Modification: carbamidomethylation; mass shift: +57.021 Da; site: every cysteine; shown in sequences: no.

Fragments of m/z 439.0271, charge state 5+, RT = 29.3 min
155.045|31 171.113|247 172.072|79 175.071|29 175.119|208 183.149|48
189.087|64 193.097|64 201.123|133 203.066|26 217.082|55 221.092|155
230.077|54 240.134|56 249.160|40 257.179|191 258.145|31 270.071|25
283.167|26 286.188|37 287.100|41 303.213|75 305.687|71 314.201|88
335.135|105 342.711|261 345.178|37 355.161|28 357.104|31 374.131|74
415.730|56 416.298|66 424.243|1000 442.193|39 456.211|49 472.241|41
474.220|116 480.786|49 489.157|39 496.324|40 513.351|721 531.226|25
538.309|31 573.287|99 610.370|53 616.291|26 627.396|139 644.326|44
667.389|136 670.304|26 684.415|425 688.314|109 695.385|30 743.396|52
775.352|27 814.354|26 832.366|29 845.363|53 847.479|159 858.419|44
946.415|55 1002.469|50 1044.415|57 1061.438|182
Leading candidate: AVSEKEVDSGNDIYGNPIKR
Probability: 0.99
Error: +3.4 ppm
Share of listed intensity explained: 81%
Bond coverage: 14 of 19
From protein: Metalloproteinase inhibitor 2 (TIMP2, P16035)
Protein positions: 49-68
Order not shown by the fragments: A1-V2, E4-E6, S9-G10, N11-D12
Annotated peaks:
| m/z | ion |
|---|---|
| 424.243 | y7^2 |
| 513.351 | y4 |
| 684.415 | y6 |
| 342.711 | y6^2 |
| 171.113 | b2 |
| 175.119 | y1 |
| 257.179 | y4^2 |
| 847.479 | y7 |
| 221.092 | internal YG |
| 627.396 | y5 |
| 667.389 | y6-NH3 |
| 474.220 | internal SEKE |
| 335.135 | internal YGN |
| 314.201 | y5^2 |
| 172.072 | internal GN |
| 303.213 | y2 |
| 374.131 | internal DSGN |
| 305.687 | y5-NH3^2 |
| 416.298 | y3 |
| 193.097 | internal YG-CO |
| 189.087 | internal SE-CO |
| 415.730 | y7-NH3^2 |
| 240.134 | b3-H2O |
| 217.082 | internal SE |
| 230.077 | internal ND |
| 610.370 | y5-NH3 |
| 743.396 | b7 |
| 1002.469 | b10 |
| 480.786 | y8^2 |
| 644.326 | b6 |
| 858.419 | b8 |
| 287.100 | internal GND |
| 472.241 | internal KEVD |
| 496.324 | y4-NH3 |
| 345.178 | internal SEK |
| 286.188 | y2-NH3 |
| 258.145 | b3 |
| 175.071 | internal DS-CO |
| 283.167 | y7^3 |
| 203.066 | internal DS |

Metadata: Sample source (organism): Homo sapiens. The sample: strain: primary adipose-derived stem cells; medium: StemPro E8 serum- and albumin-free medium; time: 24 h preconditioning; method: nanoUPLC C18 reversed phase, Q Exactive Plus, positive mode, label-free. The protease used was trypsin. Ion dissociation was performed by HCD.